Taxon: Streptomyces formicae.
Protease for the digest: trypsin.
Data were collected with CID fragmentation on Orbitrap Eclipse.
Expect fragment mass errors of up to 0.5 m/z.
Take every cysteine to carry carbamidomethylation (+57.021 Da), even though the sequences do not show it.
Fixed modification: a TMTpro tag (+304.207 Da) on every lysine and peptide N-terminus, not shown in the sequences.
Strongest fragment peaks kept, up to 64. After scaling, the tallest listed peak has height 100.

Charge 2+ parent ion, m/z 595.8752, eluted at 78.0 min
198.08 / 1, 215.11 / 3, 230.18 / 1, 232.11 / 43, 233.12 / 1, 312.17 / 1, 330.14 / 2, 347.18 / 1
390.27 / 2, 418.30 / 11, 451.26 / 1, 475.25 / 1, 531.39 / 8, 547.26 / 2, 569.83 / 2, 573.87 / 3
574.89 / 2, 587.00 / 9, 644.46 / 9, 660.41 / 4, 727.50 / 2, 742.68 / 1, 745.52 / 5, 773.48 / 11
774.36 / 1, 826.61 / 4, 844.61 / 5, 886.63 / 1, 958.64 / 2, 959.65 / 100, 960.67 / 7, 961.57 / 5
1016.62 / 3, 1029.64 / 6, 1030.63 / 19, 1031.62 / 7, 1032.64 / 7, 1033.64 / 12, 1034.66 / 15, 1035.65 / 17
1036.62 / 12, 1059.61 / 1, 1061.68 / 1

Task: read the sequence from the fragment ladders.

The precursor ion (m/z 595.8752, charge 2+) has a neutral mass of 1189.736 Da.

The y ladder begins at 19.018 (water plus a proton) and is read from the C-terminus:
y2 232.11: +213.09 = maybe G + R, or N + V; order not shown
y3 347.18: +115.07 = D
y(n) 660.41: +313.23 = a gap, left open
y(n) 773.48: +113.07 = L/I
Final y -> MH+: 417.26 = L/I with the terminal +304.21

In the b series, reading runs from the N-terminus and begins at a proton (1.007):
b1 418.30: +417.29 = L/I with the terminal +304.21
b2 531.39: +113.09 = L/I
b3 644.46: +113.07 = L/I
b4 745.52: +101.06 = T
b5 844.61: +99.09 = V
b6 959.65: +115.04 = D
b7 1016.62: +56.97 = G
What remains between the final b ion and the whole peptide (MH+, less water)? 156.11 = R

The spectrum is assigned to LLLTVDGR, calculated mass 1189.736 Da. The mass differences alone cannot distinguish L from I.

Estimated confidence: 99%
Peak assignments: 959.65 -> b6 | 232.11 -> y2 | 418.30 -> b1 | 773.48 -> y7 | 587.00 -> parent-H2O²⁺ | 644.46 -> b3 | 531.39 -> b2 | 960.67 -> b6 13C | 844.61 -> b5 | 745.52 -> b4 | 660.41 -> y6 | 826.61 -> b5-H2O | 215.11 -> y2-NH3 | 1016.62 -> b7 | 727.50 -> b4-H2O | 347.18 -> y3 | 774.36 -> y7 13C